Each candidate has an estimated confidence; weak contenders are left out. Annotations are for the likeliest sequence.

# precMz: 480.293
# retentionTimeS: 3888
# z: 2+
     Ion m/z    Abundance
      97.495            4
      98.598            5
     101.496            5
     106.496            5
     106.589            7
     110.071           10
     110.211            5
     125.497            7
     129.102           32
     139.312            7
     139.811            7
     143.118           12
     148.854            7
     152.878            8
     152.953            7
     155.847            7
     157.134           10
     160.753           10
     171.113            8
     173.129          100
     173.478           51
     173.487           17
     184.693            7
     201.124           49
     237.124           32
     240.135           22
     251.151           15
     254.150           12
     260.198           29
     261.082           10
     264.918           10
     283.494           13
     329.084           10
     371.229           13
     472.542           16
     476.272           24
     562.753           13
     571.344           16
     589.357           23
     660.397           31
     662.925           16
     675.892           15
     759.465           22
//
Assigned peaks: 143.118 int VA-CO; 171.113 int VA; 173.129 a(2); 201.124 b(2); 260.198 y(2); 371.229 b(4); 476.272 y(4); 571.344 b(6); 589.357 y(5); 660.397 y(6); 759.465 y(7)
Match: SLVALSEKL (confidence 99%)
PTMs: none
Chemical formula: C43H78N10O14
Theoretical neutral mass: 958.5699 Da
Cleavages seen: 6 of 8
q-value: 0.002
Protein: HAUS augmin-like complex subunit 1 (HAUS1, Q96CS2)
Location: 216-224
Species: Homo sapiens
Measured neutral mass: 958.571 Da

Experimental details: The sample material stems from Homo sapiens. These are peptides measured without any protease digest. Spectrometer: Orbitrap Fusion.